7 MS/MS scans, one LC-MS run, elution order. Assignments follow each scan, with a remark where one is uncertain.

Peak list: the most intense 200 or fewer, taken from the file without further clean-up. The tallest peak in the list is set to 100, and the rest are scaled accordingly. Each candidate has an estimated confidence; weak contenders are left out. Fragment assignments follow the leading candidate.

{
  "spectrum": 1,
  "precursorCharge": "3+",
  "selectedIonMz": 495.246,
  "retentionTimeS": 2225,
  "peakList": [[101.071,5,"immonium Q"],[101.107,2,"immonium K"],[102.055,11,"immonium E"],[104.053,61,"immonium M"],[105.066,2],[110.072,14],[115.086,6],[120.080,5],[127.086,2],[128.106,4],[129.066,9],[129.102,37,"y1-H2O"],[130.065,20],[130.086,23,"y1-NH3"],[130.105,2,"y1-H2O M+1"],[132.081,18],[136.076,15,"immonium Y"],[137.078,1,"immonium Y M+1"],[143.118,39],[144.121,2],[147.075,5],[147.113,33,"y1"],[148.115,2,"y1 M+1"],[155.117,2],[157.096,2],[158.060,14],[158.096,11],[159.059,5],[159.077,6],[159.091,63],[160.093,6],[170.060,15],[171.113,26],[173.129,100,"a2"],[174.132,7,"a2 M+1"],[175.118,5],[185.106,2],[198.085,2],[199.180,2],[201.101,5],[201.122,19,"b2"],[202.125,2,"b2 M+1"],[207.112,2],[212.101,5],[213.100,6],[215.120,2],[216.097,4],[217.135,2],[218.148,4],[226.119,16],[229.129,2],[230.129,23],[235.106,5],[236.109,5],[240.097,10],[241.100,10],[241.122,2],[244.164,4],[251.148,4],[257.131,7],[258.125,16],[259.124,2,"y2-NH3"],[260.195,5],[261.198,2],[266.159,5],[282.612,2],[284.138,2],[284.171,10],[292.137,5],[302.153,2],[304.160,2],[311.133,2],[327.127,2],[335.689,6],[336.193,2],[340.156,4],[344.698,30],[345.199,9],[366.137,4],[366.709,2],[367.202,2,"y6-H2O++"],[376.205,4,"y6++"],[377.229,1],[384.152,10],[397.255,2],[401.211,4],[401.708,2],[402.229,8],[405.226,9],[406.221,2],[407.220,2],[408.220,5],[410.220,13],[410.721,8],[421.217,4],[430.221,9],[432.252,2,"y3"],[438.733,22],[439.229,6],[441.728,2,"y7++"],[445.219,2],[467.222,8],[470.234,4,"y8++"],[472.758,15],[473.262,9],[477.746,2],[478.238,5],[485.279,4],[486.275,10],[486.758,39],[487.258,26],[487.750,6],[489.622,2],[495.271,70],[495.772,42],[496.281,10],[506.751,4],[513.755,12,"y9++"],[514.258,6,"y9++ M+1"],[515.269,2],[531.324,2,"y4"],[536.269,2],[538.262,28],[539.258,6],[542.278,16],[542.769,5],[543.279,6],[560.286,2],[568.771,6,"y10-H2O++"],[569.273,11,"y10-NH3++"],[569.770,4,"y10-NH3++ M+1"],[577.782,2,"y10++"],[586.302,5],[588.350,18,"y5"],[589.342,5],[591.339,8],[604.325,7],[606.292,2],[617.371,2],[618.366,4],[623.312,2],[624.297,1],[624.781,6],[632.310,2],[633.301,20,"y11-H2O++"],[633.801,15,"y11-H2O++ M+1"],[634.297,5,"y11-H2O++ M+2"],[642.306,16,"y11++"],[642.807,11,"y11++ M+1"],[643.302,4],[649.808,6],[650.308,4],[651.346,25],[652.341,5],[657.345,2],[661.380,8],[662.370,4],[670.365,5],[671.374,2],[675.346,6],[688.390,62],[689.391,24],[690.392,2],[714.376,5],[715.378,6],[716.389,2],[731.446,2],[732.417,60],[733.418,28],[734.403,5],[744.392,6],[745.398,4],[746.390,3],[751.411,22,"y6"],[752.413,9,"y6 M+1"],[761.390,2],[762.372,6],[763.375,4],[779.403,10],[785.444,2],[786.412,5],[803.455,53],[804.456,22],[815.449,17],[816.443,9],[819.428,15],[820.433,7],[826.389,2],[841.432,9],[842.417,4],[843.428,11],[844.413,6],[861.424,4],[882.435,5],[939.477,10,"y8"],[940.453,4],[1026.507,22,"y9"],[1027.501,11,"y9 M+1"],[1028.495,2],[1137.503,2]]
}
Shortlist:
* SIEQSGMYGVREK	99%
Calculated mass: 1482.7137 Da

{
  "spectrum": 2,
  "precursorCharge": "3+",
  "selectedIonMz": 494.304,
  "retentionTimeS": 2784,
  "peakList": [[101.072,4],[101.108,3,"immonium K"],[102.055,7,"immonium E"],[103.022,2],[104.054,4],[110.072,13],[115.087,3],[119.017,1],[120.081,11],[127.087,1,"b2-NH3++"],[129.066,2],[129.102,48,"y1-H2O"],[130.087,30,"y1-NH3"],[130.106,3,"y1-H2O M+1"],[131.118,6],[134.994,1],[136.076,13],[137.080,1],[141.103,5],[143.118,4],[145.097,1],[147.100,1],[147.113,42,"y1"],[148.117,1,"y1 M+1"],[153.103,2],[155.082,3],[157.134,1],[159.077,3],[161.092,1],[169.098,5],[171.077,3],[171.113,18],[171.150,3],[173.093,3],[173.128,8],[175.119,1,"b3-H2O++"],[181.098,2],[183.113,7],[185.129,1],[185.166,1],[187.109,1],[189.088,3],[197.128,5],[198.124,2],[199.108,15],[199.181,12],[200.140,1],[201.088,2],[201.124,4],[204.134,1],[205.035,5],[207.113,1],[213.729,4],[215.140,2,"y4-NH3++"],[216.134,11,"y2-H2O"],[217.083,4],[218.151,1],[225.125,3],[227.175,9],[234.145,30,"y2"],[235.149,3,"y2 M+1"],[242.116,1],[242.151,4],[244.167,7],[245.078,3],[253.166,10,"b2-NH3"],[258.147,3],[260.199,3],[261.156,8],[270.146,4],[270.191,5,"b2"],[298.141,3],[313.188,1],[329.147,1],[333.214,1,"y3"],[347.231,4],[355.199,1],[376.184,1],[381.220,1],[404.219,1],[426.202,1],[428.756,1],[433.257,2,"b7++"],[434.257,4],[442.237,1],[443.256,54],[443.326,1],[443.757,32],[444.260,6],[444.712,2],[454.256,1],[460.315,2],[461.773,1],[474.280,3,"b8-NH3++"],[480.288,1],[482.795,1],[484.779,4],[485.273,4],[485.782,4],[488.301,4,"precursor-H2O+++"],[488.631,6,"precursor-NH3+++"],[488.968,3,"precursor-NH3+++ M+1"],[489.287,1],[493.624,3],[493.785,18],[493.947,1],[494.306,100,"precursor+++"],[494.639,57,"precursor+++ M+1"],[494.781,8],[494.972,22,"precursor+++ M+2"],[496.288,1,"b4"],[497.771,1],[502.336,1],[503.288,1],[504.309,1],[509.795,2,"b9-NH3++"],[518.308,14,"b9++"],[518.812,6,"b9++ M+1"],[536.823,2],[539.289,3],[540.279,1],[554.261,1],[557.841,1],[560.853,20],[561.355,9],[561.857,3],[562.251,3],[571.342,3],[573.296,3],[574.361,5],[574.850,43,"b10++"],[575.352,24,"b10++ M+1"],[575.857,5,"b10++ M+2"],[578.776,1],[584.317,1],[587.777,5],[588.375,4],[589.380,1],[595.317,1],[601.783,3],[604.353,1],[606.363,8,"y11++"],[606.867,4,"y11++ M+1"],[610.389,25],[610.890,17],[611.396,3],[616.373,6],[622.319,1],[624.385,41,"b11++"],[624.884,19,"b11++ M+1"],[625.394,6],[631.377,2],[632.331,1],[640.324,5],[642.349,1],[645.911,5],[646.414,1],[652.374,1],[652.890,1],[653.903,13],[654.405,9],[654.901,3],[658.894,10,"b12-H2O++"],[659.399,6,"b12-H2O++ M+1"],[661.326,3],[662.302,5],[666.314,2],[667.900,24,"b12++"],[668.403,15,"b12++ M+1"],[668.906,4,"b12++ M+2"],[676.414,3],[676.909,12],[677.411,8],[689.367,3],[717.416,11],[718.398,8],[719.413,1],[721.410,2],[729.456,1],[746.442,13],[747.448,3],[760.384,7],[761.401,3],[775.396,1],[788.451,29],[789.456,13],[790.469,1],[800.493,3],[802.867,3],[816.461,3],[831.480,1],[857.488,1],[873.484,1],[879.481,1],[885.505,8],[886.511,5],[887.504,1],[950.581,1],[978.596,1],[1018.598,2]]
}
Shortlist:
* LRPENVRVAIVSK	99%
Calculated mass: 1479.8885 Da
Apparently also in the isolation window: TPAEQLLSK [z=2] - b2 199.108, b3 270.146, y3 347.231, y4 460.315, y5 588.375, y6 717.416, y7 788.451, y8 885.505

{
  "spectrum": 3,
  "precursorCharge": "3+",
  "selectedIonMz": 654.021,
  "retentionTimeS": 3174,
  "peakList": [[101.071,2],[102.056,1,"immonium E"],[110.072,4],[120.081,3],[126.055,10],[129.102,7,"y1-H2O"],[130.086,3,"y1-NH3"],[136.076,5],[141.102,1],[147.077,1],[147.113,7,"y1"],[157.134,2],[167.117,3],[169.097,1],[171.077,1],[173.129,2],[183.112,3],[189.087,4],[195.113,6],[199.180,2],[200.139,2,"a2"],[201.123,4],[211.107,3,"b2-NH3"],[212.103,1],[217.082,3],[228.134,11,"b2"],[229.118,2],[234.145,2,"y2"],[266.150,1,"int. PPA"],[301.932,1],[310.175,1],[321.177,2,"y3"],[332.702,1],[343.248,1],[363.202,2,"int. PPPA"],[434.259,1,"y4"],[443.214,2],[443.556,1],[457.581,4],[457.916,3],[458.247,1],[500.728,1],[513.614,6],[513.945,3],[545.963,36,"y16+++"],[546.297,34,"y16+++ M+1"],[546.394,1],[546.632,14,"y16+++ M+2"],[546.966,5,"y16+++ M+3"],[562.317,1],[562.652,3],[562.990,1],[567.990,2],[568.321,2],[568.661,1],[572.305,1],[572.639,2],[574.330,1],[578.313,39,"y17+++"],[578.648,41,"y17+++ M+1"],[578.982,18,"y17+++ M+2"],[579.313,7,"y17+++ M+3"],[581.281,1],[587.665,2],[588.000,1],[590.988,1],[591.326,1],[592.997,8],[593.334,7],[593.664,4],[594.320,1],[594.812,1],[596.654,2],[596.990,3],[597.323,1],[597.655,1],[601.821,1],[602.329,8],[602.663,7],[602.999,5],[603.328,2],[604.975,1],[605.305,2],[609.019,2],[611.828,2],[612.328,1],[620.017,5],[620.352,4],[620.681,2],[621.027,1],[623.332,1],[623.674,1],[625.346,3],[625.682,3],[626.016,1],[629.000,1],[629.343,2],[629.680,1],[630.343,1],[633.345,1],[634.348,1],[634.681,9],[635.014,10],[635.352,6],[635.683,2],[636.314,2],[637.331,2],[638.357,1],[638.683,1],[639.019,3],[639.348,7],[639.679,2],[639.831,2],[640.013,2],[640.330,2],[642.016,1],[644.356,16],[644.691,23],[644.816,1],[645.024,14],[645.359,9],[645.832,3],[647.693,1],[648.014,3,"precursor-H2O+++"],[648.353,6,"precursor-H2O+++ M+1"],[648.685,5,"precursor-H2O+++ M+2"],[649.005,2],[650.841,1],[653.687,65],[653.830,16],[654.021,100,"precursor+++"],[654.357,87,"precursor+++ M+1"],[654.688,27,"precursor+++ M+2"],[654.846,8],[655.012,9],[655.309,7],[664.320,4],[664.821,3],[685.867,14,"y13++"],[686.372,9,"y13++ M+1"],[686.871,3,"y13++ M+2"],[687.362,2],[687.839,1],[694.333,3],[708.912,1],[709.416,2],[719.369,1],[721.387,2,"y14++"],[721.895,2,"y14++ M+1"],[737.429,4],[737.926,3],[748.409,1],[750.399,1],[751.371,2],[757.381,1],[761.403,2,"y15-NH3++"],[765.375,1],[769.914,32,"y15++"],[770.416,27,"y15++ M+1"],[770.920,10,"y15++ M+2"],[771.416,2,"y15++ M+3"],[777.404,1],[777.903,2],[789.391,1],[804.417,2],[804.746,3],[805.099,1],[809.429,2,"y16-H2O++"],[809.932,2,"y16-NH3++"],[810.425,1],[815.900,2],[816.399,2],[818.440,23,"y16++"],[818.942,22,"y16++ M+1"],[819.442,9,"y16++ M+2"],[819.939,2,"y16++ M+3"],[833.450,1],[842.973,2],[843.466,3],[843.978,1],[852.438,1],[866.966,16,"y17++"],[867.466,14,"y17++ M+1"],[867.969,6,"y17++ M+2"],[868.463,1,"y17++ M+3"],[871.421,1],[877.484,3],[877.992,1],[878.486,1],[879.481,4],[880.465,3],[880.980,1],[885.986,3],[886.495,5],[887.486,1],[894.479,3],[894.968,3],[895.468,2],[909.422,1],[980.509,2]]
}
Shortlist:
* LNPPPAPPARSPTTELSSK	99%
Calculated mass: 1959.0425 Da

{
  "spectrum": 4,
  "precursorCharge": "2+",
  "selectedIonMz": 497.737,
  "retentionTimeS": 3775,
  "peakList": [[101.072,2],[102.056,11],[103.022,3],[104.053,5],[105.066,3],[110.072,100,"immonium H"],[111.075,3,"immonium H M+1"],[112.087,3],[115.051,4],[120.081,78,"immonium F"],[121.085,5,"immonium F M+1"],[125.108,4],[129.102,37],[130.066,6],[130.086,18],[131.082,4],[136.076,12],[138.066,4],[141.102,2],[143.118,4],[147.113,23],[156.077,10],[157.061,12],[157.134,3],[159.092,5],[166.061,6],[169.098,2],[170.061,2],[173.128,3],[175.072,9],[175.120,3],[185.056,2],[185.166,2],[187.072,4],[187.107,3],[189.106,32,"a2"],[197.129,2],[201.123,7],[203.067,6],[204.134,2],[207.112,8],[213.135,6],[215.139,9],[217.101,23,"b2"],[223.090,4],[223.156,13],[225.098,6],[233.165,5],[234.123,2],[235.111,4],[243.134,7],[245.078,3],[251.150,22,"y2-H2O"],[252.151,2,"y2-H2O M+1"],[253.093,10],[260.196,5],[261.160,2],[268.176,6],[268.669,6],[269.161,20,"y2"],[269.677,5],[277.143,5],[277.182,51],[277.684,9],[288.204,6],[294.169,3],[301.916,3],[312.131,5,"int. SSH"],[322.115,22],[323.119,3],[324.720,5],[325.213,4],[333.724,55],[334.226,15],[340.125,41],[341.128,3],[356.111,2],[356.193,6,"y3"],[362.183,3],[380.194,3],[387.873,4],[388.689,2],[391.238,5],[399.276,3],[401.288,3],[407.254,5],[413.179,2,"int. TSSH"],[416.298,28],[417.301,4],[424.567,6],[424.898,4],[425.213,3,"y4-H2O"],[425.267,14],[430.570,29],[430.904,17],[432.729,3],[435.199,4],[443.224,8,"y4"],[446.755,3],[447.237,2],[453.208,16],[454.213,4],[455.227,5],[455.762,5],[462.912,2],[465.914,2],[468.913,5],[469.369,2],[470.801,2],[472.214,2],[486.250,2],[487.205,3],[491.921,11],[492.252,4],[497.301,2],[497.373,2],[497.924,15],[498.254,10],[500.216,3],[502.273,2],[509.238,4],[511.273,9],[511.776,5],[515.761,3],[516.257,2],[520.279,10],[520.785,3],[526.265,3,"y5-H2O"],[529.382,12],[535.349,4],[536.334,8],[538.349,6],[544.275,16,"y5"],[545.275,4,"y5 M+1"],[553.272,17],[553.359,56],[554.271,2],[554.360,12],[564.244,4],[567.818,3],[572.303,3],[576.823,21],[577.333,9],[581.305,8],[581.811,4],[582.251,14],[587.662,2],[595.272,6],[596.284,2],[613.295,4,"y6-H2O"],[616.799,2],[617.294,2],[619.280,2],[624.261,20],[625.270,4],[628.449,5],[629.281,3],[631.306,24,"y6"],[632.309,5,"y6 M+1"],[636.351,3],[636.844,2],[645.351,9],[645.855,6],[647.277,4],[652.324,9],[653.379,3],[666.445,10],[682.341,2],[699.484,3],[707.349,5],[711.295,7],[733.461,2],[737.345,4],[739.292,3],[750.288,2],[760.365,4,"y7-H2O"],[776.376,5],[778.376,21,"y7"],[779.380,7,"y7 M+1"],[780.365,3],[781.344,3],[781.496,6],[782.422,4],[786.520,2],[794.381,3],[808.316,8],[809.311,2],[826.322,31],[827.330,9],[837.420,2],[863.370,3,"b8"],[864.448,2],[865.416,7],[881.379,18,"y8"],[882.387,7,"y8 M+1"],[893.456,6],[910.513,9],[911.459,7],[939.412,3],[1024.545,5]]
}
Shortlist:
* LCFSTSSHL	99%
Calculated mass: 993.4590 Da

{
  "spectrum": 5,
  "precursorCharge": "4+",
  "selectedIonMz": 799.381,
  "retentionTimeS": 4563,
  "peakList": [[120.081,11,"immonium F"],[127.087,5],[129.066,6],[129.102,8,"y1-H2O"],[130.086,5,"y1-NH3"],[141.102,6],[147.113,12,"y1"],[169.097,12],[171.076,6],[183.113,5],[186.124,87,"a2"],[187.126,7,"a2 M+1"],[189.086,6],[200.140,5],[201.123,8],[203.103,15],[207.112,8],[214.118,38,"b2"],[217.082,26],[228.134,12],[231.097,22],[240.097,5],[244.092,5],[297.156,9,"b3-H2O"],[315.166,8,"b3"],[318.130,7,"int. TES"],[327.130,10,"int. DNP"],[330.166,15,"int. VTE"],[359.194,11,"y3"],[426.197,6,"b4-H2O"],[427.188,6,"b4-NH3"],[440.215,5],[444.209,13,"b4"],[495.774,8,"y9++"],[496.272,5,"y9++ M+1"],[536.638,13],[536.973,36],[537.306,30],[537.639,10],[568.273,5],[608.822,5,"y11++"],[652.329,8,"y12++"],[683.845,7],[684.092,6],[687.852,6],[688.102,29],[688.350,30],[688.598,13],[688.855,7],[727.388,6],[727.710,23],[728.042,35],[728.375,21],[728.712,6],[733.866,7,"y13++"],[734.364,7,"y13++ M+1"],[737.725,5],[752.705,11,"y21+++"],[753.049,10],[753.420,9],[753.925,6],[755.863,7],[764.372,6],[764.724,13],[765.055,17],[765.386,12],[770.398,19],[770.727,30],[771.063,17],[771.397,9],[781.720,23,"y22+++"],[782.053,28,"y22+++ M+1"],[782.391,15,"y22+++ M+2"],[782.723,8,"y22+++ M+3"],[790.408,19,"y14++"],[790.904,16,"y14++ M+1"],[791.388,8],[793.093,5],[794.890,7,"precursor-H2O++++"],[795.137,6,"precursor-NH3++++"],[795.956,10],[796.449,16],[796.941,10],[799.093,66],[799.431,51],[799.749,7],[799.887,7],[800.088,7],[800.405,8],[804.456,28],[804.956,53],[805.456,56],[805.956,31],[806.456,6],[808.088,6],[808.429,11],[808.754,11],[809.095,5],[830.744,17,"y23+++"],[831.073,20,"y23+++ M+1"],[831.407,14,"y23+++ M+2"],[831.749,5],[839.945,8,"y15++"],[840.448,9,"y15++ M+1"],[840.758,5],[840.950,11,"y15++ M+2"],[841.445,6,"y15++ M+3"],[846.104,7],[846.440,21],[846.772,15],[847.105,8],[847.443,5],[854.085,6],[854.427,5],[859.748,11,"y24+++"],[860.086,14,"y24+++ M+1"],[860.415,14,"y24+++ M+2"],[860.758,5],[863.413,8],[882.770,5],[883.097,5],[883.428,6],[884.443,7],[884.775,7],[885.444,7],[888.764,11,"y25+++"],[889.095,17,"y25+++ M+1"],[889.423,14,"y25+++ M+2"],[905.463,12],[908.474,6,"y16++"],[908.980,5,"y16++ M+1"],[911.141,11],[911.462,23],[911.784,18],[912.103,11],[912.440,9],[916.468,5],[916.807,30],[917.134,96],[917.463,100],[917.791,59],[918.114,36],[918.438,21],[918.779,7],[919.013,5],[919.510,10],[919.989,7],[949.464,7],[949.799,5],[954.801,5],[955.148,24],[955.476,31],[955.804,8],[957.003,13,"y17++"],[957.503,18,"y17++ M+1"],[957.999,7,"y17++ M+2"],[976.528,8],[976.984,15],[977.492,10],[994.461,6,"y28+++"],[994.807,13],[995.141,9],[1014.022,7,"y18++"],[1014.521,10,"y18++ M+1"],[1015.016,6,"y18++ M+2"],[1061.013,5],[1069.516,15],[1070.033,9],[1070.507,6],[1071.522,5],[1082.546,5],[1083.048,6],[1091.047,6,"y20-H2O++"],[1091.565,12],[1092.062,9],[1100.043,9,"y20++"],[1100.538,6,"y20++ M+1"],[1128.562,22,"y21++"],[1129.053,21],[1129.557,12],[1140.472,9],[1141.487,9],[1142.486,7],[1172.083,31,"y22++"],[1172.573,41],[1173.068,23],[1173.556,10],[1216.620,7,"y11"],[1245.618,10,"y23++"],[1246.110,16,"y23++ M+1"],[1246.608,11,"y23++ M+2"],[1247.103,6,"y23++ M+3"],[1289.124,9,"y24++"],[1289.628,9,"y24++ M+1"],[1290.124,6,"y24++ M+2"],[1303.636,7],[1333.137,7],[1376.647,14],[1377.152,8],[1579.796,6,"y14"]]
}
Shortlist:
* NVTESSSFSGGDNPHVLYSPEFRISGAPDK	99%
Calculated mass: 3193.4952 Da

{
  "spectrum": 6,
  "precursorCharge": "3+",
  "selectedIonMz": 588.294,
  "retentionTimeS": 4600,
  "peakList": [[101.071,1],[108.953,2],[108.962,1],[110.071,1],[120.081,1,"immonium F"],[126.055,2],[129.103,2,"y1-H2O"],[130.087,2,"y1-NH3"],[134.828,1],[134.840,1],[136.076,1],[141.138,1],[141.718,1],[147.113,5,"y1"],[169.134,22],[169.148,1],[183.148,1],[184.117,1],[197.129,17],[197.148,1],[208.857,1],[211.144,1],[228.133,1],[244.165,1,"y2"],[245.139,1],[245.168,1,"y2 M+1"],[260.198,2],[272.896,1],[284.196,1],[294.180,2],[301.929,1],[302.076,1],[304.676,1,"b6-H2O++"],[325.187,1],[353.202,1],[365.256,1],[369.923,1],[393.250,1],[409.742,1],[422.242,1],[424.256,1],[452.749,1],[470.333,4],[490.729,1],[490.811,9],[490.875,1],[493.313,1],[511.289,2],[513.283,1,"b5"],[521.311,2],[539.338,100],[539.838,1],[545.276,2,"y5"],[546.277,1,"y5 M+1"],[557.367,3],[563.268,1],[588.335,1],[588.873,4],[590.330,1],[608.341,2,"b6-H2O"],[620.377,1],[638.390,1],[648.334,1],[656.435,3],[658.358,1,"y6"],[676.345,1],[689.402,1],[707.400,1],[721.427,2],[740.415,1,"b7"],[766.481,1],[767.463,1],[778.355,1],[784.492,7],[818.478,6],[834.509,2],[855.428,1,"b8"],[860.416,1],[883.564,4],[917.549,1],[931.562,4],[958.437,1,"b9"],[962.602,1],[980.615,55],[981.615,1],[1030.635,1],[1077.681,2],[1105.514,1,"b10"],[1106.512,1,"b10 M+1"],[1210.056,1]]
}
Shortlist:
* LARGDLNDCFIPCTPK	60%
* something else	40%
Apparently also in the isolation window: VPPVQVSPLIK [z=2] - b2 197.129, y2 260.198, b3 294.180, b4 393.250, y4 470.333, b5 521.311, y5 557.367, b6 620.377, y6 656.435, y7 784.492, y8 883.564, b9 917.549, y9 980.615, b10 1030.635

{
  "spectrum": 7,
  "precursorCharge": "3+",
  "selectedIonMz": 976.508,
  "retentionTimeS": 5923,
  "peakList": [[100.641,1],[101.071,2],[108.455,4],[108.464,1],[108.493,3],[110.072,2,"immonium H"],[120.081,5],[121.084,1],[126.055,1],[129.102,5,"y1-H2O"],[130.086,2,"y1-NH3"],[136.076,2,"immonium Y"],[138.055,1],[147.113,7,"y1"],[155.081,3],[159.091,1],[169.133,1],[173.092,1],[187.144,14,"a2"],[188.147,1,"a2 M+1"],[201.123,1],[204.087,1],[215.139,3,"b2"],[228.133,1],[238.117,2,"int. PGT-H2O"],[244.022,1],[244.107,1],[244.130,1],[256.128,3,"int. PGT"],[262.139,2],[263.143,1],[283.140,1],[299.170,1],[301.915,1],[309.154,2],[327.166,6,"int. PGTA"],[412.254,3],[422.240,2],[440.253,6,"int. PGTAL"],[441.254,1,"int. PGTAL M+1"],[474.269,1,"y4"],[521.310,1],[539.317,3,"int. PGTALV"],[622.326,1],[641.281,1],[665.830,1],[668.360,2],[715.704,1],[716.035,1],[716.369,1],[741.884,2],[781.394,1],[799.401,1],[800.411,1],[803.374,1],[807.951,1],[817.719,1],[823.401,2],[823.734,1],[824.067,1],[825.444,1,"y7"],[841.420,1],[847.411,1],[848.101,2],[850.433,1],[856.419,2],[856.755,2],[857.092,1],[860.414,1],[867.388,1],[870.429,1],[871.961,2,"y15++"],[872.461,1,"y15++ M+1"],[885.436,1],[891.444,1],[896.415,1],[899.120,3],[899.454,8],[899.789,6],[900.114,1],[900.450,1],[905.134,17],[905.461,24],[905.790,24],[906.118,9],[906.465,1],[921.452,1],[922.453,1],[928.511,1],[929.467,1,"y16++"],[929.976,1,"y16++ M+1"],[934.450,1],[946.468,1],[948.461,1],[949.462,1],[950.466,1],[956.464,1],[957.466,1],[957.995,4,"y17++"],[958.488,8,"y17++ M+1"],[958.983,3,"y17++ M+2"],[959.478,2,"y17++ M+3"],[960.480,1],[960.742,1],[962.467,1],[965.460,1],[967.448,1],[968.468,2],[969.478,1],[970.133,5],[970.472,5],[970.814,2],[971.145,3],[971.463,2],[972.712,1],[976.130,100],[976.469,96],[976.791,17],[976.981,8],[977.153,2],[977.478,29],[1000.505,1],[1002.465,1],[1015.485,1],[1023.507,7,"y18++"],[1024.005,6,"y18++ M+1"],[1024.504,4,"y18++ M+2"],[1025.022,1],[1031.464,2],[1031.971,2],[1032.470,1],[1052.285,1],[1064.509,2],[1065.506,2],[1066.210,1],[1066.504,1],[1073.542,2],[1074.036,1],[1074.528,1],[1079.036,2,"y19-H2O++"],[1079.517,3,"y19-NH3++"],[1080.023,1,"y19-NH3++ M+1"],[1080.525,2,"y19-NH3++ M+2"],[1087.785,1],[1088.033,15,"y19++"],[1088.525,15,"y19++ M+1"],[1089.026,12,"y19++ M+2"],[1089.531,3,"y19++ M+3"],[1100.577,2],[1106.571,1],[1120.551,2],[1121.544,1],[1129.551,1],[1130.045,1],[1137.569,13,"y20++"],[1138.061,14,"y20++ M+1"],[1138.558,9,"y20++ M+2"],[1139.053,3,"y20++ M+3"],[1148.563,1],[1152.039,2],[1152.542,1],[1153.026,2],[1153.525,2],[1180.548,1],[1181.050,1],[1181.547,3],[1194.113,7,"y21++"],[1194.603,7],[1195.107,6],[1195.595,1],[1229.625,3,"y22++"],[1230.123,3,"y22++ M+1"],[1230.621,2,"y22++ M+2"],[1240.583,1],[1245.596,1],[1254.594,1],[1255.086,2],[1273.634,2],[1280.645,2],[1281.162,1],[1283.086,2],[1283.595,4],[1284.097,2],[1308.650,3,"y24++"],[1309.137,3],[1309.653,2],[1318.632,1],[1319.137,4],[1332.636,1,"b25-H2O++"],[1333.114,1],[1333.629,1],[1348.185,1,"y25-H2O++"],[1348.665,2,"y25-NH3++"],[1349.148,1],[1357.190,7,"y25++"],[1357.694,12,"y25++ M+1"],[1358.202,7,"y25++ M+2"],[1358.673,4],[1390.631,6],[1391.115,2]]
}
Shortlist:
* TIPGTALVEMGDEYAVERAVTHLNNVK	99%
Calculated mass: 2926.4859 Da

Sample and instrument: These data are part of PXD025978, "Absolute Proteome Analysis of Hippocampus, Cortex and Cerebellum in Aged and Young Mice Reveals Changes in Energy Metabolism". Organism of origin: Mus musculus. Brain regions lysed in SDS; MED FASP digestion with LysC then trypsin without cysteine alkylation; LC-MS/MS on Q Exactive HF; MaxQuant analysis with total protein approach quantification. Experimental condition: strain: C57BL/10J; extract: SDS lysate, MED FASP LysC and trypsin digest. Protein digestion was performed with trypsin. MS2 spectra: HCD, acquired on Q Exactive HF.